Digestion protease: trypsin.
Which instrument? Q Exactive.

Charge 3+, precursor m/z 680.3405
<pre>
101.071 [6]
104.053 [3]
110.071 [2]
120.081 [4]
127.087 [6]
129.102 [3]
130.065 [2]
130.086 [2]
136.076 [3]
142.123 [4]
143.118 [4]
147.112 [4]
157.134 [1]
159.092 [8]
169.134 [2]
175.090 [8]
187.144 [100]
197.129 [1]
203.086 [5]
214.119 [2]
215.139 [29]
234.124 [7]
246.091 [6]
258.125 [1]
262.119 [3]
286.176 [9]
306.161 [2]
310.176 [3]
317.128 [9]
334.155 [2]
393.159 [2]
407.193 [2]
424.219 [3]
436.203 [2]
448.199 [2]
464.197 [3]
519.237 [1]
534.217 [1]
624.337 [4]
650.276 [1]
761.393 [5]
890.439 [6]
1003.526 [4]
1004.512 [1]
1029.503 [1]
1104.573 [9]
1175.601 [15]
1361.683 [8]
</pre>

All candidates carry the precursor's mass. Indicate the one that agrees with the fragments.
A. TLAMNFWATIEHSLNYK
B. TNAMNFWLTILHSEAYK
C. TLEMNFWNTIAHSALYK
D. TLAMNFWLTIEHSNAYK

A. Tally of matched b and y ions: 12 for A, 3 for B, 3 for C and 6 for D.

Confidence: secure
Interpreted peaks: Imm-M 104.053, Imm-H 110.071, Imm-F 120.081, y1-18 129.102, y1-17 130.086, Imm-Y 136.076, y1 147.112, Imm-W 159.092, AM-28 internal 175.090, a2 187.144, b2-18 197.129, AM internal 203.086, b2 215.139, NF-28 internal 234.124, MN internal 246.091, WA internal 258.125, NF internal 262.119, b3 286.176, FW-28 internal 306.161, y2 310.176, AMN internal 317.128, FW internal 334.155, MNF internal 393.159, y3-17 407.193, y3 424.219, NFW internal 448.199, AMNF internal 464.197, NFWA internal 519.237, y5 624.337, y6 761.393, y7 890.439, y8 1003.526, y9 1104.573, y10 1175.601, y11 1361.683